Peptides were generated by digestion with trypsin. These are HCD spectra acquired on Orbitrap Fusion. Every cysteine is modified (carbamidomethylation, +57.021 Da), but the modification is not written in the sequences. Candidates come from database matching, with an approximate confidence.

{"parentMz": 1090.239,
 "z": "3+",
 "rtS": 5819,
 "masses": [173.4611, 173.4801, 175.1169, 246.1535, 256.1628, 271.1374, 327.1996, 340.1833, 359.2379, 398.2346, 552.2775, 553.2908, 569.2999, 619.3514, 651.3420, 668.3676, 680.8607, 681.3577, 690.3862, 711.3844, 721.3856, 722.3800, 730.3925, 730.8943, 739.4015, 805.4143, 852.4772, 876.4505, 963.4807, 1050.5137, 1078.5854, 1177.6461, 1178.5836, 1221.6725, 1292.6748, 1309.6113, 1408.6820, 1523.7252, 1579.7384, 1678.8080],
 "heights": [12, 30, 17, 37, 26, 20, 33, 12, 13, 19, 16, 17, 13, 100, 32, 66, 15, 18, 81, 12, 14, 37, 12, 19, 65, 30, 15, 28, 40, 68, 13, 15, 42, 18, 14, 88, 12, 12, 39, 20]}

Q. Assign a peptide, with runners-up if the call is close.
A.
- AALAAGNVAPELVNSVIVGNVMQSSADAPYIAR (0.99)

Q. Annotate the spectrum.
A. [(619.3514, "y5"), (1309.6113, "y12"), (690.3862, "y6"), (1050.5137, "y10"), (668.3676, "b8"), (739.4015, "b9"), (963.4807, "y9"), (1579.7384, "y15"), (246.1535, "y2"), (722.3800, "b9-NH3"), (327.1996, "b4"), (651.3420, "b8-NH3"), (805.4143, "y7"), (876.4505, "y8"), (256.1628, "b3"), (271.1374, "int(GNV)"), (1678.8080, "y16"), (398.2346, "b5"), (553.2908, "int(PELVN)"), (175.1169, "y1"), (552.2775, "b7-NH3"), (1177.6461, "b13"), (721.3856, "b9-H2O"), (359.2379, "y3"), (569.2999, "b7"), (1078.5854, "b12"), (340.1833, "int(PEL)"), (1408.6820, "y13")]